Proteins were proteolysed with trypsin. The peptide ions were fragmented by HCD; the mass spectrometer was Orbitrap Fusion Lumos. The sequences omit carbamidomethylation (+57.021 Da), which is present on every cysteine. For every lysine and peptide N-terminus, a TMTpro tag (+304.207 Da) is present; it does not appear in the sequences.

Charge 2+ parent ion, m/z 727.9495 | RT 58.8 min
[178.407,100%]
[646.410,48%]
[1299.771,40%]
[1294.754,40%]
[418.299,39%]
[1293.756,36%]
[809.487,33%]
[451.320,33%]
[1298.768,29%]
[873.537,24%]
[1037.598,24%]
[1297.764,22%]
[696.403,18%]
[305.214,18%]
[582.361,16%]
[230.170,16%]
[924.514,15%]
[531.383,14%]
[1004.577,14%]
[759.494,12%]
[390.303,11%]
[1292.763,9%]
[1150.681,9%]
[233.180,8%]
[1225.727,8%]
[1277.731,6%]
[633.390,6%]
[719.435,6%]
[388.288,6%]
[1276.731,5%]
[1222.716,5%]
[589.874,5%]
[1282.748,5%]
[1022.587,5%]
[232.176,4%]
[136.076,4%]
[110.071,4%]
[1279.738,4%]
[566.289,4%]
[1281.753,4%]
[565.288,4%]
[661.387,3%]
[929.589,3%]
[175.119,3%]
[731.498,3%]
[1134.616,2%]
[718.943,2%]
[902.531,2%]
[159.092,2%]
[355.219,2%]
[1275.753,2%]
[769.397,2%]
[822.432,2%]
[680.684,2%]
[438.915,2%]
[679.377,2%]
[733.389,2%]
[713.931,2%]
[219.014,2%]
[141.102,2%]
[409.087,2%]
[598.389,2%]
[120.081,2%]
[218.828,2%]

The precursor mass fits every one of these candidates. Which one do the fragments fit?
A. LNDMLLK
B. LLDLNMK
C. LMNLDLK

Best fit: B

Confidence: 99%
Matched peaks:
305.214  intact tag
390.303  a1
418.299  b1
451.320  y1
531.383  b2
582.361  y2
646.410  b3
679.377  y3-NH3
696.403  y3
718.943  precursor-H2O(2+)
719.435  precursor-NH3(2+)
731.498  a4
759.494  b4
809.487  y4
873.537  b5
924.514  y5
1004.577  b6
1037.598  y6